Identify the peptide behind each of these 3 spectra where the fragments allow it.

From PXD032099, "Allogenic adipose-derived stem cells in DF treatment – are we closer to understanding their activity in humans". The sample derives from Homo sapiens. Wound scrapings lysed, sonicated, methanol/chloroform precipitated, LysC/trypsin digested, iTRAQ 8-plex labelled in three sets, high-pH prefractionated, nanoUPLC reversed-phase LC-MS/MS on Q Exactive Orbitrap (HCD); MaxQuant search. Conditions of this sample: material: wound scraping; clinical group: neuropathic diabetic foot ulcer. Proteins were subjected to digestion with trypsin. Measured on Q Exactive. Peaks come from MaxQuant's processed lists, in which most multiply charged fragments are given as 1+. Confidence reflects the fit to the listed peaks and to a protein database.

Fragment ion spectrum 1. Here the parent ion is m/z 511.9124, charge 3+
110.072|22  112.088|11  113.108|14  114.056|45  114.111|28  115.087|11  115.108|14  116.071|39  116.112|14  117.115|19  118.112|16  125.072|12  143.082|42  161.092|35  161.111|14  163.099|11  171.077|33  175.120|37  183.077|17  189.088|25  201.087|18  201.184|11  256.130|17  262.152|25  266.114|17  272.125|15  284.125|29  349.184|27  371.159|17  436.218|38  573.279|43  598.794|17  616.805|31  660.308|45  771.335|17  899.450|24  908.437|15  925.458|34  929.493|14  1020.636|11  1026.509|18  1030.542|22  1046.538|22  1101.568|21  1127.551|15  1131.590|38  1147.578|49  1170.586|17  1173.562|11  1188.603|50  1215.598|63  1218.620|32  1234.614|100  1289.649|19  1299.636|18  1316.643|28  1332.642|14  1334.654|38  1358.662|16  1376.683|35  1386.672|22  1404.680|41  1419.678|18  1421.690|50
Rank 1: GGFVLAGPGDADGASSR (75%); alternatively GRSHSSLPQM[Oxidation]SSSR at M+1 (10%); alternatively something else (15%)
The evidence is split between these peptides.
Ions assigned (top candidate): imm. R-NH3 at 112.09, y1 at 175.12, y2 at 262.15, y3 at 349.18, y13 at 1173.56, y15 at 1419.68

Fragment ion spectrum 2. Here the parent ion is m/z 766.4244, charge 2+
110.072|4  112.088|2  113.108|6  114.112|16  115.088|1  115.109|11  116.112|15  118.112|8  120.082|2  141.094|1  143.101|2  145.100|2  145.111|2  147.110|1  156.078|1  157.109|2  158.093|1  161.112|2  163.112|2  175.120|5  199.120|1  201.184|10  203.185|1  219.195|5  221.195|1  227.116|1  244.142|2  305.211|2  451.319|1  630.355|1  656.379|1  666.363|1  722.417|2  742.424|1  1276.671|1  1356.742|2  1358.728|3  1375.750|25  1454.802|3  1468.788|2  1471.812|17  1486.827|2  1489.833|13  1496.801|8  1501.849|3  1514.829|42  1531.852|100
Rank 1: RSPTLGASNRAFVR (60%); alternatively something else (40%)
Ions assigned: imm. R-NH3 at 112.09, imm. F at 120.08, y1-H2O at 157.11, y1-NH3 at 158.09, y1 at 175.12, b2-NH3 at 227.12, b2 at 244.14, b7-NH3 at 666.36, y13-NH3 at 1358.73, y13 at 1375.75, precursor at 1531.85

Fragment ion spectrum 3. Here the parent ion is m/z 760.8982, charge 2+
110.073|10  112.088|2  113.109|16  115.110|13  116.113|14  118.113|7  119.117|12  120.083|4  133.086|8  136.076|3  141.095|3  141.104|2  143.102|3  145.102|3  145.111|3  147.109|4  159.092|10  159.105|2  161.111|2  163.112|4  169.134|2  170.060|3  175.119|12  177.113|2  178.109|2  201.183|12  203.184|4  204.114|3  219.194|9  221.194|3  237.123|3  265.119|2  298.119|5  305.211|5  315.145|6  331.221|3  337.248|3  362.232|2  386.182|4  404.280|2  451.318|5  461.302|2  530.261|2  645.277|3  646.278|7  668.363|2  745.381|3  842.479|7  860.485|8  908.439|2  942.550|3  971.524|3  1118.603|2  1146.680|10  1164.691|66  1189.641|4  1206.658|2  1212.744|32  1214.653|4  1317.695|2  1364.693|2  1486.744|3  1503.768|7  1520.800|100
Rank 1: WQAFQTLVSERR (90%)
Mass error: -5.1 ppm
Ions assigned: imm. R-NH3 at 112.09, imm. F at 120.08, imm. W at 159.09, y1 at 175.12, b2-NH3 at 298.12, b2 at 315.15, y2 at 331.22, b3 at 386.18, y7-H2O at 842.48, y7 at 860.49, y8-NH3 at 971.52, y9-NH3 at 1118.60, y10-NH3 at 1189.64, y10 at 1206.66, y11-NH3 at 1317.70, precursor at 1520.80